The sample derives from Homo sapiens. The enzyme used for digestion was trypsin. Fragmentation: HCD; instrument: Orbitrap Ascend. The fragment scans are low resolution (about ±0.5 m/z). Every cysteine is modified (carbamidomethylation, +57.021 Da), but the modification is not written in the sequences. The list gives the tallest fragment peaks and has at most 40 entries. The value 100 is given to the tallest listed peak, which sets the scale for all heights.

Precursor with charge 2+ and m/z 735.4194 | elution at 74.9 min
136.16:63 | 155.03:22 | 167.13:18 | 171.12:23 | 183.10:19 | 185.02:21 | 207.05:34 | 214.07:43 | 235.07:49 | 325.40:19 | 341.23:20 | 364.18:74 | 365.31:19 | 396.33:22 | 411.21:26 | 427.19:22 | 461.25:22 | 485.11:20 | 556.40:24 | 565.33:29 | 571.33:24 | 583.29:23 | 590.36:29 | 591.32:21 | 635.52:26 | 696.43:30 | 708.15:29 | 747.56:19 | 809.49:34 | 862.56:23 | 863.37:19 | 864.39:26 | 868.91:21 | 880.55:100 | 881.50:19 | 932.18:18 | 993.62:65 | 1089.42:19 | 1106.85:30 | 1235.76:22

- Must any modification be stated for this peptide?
  Yes - a heavy SILAC label on K13.

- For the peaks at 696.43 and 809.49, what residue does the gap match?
  For a gap of 113.06, the match is leucine or isoleucine (L/I), with residue mass 113.08.

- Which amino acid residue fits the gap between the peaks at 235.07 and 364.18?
  Observed 129.11, residue mass 129.04, matched to glutamate (E).

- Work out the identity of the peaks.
  880.55,y8
364.18,b3
993.62,y9
235.07,b2
207.05,a2
809.49,y7
696.43,y6
1106.85,y10
590.36,b5
565.33,y5-H2O
583.29,y5
862.56,y8-H2O
1235.76,y11
155.03,y1
396.33,y7-H2O^2+
325.40,y3
365.31,b3 iso1
881.50,y8 iso1

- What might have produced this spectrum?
  1) YAELLAIIEELGK[Label:13C(6)15N(2)]	0.99

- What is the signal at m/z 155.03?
  m/z 155.03 is identified as y1, representing the last residue (K), charge 1+.

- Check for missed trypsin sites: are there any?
  None were missed.